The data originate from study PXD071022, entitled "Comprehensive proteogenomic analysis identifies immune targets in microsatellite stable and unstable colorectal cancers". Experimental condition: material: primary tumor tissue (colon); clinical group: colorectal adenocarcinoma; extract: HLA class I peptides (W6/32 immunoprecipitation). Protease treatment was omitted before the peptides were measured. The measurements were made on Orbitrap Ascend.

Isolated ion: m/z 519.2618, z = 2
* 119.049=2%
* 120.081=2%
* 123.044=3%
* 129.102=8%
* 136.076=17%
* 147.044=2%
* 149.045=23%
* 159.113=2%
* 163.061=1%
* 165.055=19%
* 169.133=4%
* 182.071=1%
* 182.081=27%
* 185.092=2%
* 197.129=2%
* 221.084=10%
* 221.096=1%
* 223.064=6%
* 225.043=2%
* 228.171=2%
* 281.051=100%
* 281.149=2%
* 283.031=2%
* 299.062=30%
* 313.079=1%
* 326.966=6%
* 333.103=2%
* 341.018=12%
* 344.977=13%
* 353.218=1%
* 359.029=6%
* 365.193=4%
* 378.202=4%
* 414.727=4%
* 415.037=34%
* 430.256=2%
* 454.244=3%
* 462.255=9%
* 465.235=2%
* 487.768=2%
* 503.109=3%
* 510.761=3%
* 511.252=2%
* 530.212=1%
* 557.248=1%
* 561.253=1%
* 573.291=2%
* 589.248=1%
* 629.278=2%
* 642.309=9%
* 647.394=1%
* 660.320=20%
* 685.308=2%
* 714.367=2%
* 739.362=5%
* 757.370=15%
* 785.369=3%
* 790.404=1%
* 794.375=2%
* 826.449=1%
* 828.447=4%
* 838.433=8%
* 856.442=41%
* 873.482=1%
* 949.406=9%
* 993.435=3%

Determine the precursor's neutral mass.
The m/z less the proton mass (1.00728), all multiplied by 2, is 1036.509 Da.

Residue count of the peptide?
Length: 9 residues.

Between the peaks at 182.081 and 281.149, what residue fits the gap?
The interval measures 99.068 and matches valine (V), residue mass 99.068.

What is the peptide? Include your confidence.
VKSEESPVY (very high, 99%)

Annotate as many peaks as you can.
b8 (856.442) | y1 (182.081) | b6 (660.320) | Y immonium (136.076) | b7 (757.370) | b6-H2O (642.309) | b8-H2O (838.433) | b7-H2O (739.362) | a8 (828.447) | y3 (378.202) | b2 (228.171) | y4 (465.235) | b5 (573.291) | y2 (281.149)

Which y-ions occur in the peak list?
y1, y2, y3 and y4.

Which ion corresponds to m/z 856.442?
The signal at m/z 856.442 corresponds to b8, namely the first 8 residues (VKSEESPV), charge 1+.

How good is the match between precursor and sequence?
The calculated m/z comes out at 519.2611, for an error of +1.3 ppm.